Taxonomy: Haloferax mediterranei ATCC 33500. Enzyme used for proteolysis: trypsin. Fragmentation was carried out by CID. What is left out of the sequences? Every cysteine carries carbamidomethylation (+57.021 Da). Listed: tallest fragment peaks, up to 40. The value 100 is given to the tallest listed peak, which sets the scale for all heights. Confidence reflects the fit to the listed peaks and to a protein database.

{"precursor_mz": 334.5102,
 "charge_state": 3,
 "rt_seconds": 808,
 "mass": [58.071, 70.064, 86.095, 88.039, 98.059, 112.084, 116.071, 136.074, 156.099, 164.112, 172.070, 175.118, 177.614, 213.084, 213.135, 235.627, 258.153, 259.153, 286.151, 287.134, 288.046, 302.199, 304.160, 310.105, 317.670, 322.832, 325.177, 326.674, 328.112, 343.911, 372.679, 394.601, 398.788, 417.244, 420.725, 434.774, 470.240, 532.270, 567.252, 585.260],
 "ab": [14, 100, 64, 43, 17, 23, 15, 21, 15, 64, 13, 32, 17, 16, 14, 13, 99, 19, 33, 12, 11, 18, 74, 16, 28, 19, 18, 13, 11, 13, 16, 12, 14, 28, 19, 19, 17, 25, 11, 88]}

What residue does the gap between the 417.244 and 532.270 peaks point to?
The difference is 115.026, which corresponds to aspartate (D), residue mass 115.027.

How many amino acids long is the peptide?
Length: 8 residues.

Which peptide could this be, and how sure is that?
RTPDDLER
Confidence: high

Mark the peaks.
ion	m/z
Imm-P	70.064
Imm-L/I	86.095
Imm-D	88.039
y1	175.118
int(PD)	213.084
b2	258.153
y2-H2O	286.151
y2-NH3	287.134
y2	304.160
int(PDD)	328.112
y6++	372.679
y3	417.244
y4	532.270
b5-H2O	567.252
b5	585.260

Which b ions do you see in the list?
b2 and b5.

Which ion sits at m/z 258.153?
m/z 258.153 is identified as b2, representing the first 2 residues (RT), charge 1+.